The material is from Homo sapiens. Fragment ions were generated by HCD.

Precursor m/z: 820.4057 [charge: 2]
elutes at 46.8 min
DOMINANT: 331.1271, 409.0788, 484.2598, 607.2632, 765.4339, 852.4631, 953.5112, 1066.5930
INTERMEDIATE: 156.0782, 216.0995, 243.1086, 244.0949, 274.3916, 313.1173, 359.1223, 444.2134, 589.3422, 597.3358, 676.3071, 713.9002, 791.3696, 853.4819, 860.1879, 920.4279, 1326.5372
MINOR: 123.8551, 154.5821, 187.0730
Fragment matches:
m/z 156.08: y1
m/z 243.11: y2
m/z 484.26: y5
m/z 597.34: y6
m/z 765.43: y8
m/z 852.46: y9
m/z 953.51: y10
m/z 1066.59: y11
m/z 216.10: b2
m/z 331.13: b3
m/z 313.12: b3-H2O
m/z 187.07: internal-GE
m/z 244.09: internal-QD
m/z 359.12: internal-DGGE
Peptide: SQDGGELTSPALGLASH
Conf.: very strong
Competing matches: n/a
Calculated monoisotopic mass: 1638.7849 Da; Precursor mass error: +7.3 ppm; Cleavages seen: 10 of 16; From protein: Homer protein homolog 3 (HOMER3, Q9NSC5); Measured neutral mass: 1638.797 Da; Stretches of unproven order: S1-Q2, G4-E6, P10-A11, G13-A15